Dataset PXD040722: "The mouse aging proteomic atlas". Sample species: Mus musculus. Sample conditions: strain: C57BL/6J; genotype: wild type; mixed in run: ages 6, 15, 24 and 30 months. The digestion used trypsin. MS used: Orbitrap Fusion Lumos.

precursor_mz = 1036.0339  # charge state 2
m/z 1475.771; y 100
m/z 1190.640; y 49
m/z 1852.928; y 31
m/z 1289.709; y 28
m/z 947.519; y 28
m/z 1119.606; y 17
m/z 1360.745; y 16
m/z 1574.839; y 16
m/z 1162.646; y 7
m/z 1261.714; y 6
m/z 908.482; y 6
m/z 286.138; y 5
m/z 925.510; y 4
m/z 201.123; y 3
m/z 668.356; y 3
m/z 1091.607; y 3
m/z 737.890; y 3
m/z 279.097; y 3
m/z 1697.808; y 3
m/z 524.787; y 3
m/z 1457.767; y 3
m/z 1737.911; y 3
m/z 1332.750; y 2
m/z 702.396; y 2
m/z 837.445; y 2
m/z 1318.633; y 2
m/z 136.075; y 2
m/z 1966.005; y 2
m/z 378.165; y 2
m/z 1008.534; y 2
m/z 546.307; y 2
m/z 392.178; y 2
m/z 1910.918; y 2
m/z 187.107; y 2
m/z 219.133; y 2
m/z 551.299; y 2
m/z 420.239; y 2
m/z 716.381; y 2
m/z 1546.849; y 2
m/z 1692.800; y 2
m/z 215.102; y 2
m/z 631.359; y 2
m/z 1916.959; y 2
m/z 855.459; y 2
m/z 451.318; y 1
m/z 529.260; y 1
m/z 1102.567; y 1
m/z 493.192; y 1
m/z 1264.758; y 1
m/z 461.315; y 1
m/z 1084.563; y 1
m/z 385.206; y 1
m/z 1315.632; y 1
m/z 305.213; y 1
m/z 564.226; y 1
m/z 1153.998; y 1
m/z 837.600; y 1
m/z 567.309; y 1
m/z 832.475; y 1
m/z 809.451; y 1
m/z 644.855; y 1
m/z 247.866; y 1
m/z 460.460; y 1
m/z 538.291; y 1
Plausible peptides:
1. (tmtpro)-RGTGGVDTAAVADVYDIS (near certain, 99%)
Elemental formula: C82[13C]7H144N22[15N]2O32; Monoisotopic mass: 2070.0554 Da; Precursor mass error: -1.0 ppm; From protein: Creatine kinase S-type, mitochondrial (Ckmt2, Q6P8J7); Residues: 354-371; Protein's organism: Mus musculus; Precursor neutral mass: 2070.053 Da
Assignments:
136.075: imm Y
187.107: int VD-CO
201.123: y2-H2O
215.102: int VD
219.133: y2
279.097: int YD
286.138: int VAD
305.213: cleaved tag
378.165: int DVY
385.206: int VADV
392.178: int YDI
461.315: b1
493.192: int DVYD
551.299: b9-H2O++
947.519: b7
1091.607: a9
1102.567: b9-NH3
1119.606: b9
1162.646: a10
1190.640: b10
1261.714: a11
1289.709: b11
1332.750: a12
1360.745: b12
1457.767: b13-H2O
1475.771: b13
1546.849: a14
1574.839: b14
1737.911: b15
1852.928: b16
1966.005: b17